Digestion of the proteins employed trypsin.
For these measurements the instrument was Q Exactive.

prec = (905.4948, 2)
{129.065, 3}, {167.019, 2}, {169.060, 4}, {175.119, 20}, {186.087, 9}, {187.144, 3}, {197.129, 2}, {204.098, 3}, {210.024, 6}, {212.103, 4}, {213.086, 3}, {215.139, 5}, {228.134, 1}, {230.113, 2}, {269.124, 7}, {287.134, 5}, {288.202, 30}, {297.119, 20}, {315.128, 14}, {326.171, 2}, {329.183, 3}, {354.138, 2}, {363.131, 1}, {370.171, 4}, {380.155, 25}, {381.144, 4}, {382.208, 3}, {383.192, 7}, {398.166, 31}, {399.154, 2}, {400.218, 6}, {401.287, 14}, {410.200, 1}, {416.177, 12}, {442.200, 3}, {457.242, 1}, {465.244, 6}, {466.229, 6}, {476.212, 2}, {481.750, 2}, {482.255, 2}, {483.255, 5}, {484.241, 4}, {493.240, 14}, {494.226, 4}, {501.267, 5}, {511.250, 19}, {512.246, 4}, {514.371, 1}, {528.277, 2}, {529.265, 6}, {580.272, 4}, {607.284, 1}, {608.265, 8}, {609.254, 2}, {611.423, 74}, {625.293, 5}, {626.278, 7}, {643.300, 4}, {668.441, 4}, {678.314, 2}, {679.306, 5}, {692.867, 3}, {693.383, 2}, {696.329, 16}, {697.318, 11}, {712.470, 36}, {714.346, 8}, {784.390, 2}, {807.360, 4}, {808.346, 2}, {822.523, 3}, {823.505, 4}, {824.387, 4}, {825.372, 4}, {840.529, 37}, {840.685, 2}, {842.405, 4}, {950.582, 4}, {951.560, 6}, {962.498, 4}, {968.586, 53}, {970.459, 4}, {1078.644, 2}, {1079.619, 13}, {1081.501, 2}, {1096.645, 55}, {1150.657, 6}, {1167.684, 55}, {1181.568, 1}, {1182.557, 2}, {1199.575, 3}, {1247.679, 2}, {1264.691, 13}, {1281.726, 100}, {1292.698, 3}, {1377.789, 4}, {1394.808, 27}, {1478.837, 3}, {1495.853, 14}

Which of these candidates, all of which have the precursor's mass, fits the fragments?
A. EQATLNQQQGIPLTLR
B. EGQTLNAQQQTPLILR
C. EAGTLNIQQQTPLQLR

EGQTLNAQQQTPLILR (B). Per candidate, the matched b and y ions number 3 for A, 20 for B and 2 for C.

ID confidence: secure
Annotation: {"1281.726": "y11", "611.423": "y5", "1167.684": "y10", "1096.645": "y9", "968.586": "y8", "840.529": "y7", "712.470": "y6", "398.166": "b4-H2O", "288.202": "y2", "1394.808": "y12", "297.119": "b3-H2O", "175.119": "y1", "511.250": "b5-H2O", "696.329": "b7-H2O", "315.128": "b3", "1495.853": "y13", "401.287": "y3", "1079.619": "y9-NH3", "1264.691": "y11-NH3", "416.177": "b4", "697.318": "b7-NH3", "186.087": "internal GQ", "714.346": "b7", "626.278": "b6-NH3", "1150.657": "y10-NH3", "951.560": "y8-NH3", "529.265": "b5", "400.218": "internal GQTL", "287.134": "a3", "625.293": "b6-H2O", "501.267": "a5", "215.139": "internal TL", "825.372": "b8-NH3", "842.405": "b8", "1377.789": "y12-NH3", "643.300": "b6", "950.582": "y8-H2O", "212.103": "internal QT-H2O", "970.459": "b9", "169.060": "b2-H2O", "824.387": "b8-H2O", "823.505": "y7-NH3", "187.144": "internal TL-CO", "822.523": "y7-H2O", "1478.837": "y13-NH3", "329.183": "internal TLN", "230.113": "internal QT", "1078.644": "y9-H2O", "197.129": "internal TL-H2O", "399.154": "b4-NH3", "457.242": "internal QTLN", "514.371": "y4", "228.134": "internal LN"}